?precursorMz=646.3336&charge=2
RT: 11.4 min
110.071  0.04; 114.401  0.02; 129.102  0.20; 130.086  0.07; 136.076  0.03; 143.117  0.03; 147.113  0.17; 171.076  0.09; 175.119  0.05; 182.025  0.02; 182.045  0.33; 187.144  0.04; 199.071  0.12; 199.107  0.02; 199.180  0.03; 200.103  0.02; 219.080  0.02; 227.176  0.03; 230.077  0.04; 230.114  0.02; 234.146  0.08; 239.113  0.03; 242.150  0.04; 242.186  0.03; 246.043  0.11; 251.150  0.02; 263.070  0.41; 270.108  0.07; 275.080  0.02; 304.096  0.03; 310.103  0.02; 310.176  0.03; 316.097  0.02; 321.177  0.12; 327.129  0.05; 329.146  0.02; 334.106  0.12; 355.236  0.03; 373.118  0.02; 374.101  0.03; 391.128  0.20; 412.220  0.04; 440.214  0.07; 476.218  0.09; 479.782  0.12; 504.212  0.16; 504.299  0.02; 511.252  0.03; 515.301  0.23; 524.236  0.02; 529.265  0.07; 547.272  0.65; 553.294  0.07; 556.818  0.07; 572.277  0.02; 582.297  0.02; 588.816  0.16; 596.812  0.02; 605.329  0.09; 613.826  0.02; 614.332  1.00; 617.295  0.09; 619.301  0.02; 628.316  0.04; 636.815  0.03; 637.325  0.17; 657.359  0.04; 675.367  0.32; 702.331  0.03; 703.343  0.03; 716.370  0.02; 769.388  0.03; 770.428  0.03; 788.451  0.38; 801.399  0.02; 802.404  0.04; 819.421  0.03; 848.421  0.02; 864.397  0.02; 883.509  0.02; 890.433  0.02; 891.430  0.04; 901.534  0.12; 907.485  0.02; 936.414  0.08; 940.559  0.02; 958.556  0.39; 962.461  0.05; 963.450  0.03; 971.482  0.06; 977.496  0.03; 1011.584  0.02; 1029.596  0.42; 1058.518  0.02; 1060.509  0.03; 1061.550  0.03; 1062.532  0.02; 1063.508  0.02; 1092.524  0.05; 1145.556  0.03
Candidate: DM[Oxidation]AGLLKPESSK
ID confidence: very high, 99%
Close rivals: none
Modifications: oxidation on M2; Elemental formula: C54H94N14O20S; Precursor mass error: +2.9 ppm; Share of listed intensity explained: 76%; Observed mass: 1290.653 Da; Residues the ladder does not order: P8-E9
Peaks accounted for: [(129.102, "y1-H2O"), (130.086, "y1-NH3"), (147.113, "y1"), (199.071, "b2-CH4SO"), (199.180, "int. LL-CO"), (219.080, "int. M[Oxidation]A"), (227.176, "int. LL"), (234.146, "y2"), (242.150, "int. AGL"), (242.186, "int. LK"), (263.070, "b2"), (270.108, "b3-CH4SO"), (316.097, "b3-H2O"), (321.177, "y3"), (327.129, "b4-CH4SO"), (334.106, "b3"), (355.236, "int. AGLL"), (373.118, "b4-H2O"), (391.128, "b4"), (440.214, "b5-CH4SO"), (476.218, "a5"), (479.782, "y9++"), (504.212, "b5"), (515.301, "y10++"), (529.265, "y5-H2O"), (547.272, "y5"), (553.294, "b6-CH4SO"), (556.818, "y11-CH4SO++"), (588.816, "y11++"), (614.332, "p-CH4SO++"), (617.295, "b6"), (637.325, "p-H2O++"), (657.359, "y6-H2O"), (675.367, "y6"), (788.451, "y7"), (901.534, "y8"), (907.485, "b9-CH4SO"), (958.556, "y9"), (971.482, "b9"), (1011.584, "y10-H2O"), (1029.596, "y10"), (1058.518, "b10"), (1145.556, "b11")]

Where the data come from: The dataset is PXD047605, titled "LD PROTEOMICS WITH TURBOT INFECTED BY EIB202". Sample source (organism): Scophthalmus maximus. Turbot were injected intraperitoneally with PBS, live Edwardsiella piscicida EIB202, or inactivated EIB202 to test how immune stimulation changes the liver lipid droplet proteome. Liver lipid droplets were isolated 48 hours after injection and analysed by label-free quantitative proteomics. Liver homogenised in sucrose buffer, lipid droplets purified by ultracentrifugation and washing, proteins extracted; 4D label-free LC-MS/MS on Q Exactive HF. Sample conditions: material: liver lipid droplets; time: 48 hours post-injection; treatment: PBS injection (control). Enzymatic digestion was performed using trypsin. Measured on Q Exactive HF (HCD).